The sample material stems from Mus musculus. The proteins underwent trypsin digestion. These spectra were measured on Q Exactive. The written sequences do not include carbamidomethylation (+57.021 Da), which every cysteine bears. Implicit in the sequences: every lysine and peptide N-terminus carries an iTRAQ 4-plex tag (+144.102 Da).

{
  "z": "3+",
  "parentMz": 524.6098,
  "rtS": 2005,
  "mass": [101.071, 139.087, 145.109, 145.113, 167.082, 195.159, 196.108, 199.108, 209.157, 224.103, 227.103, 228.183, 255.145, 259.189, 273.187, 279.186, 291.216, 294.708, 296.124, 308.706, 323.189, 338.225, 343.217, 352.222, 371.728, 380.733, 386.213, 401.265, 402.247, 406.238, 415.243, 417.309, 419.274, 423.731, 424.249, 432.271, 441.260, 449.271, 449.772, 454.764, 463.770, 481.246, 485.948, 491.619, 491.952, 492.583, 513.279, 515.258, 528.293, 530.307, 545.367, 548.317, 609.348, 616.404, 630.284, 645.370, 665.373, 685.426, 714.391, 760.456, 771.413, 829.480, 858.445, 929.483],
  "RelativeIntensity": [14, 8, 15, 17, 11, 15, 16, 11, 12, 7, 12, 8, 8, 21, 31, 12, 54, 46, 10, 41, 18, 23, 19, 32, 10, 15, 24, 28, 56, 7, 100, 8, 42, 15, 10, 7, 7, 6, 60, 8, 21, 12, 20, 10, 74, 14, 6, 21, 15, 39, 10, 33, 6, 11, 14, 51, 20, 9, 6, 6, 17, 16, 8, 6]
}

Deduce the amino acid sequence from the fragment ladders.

For the precursor at m/z 524.6098 in charge state 3+, the neutral mass is 1570.808 Da.

Reading the y ions from the C-terminus, with water plus a proton (19.018) as the start:
y1 291.216: +272.198 = K(+144.10)
y2 419.274: +128.058 = Q
y3 548.317: +129.043 = E
y4 645.370: +97.053 = P
Subtract the last y ion from the whole peptide (MH+): 926.44 = a gap (residues unknown)

The b-ion series, read from the N-terminus, with a start of 1.007 (one proton):
b1 417.309: +416.302 = K(+144.10) with the terminal +144.10
b2 545.367: +128.058 = Q
b3 616.404: +71.037 = A
b5 760.456: +144.052 = tentatively G + S, order unknown

From b 760.456, y 645.370 and the neutral mass: 167.00 = S(+79.97)

Partial sequence: KQA<gap 144.052>S[+79.9663]PEQK.

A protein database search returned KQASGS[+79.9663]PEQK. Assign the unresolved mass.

SG accounts for the 144.052 gap (calc. 144.053).
The peptide's calculated mass is 1570.808 Da.

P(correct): 0.99
Annotated peaks:
imm Q 101.071
tag ion 145.109
internal-PE-CO 199.108
b1++ 209.157
internal-PE 227.103
b2++ 273.187
y1 291.216
b3++ 308.706
y4++ 323.189
b4-H2O++ 343.217
b4++ 352.222
b5-H2O++ 371.728
b5++ 380.733
y6-H3PO4++ 386.213
y2-H2O 401.265
y2-NH3 402.247
b6-H3PO4++ 415.243
b1 417.309
y2 419.274
b7-H3PO4++ 463.770
precursor-H3PO4+++ 491.952
b8-H3PO4++ 528.293
y3-H2O 530.307
b2 545.367
y3 548.317
b3 616.404
y4 645.370
b4-H2O 685.426
y5-H3PO4 714.391
b5 760.456
y6-H3PO4 771.413
b6-H3PO4 829.480
y7-H3PO4 858.445
y8-H3PO4 929.483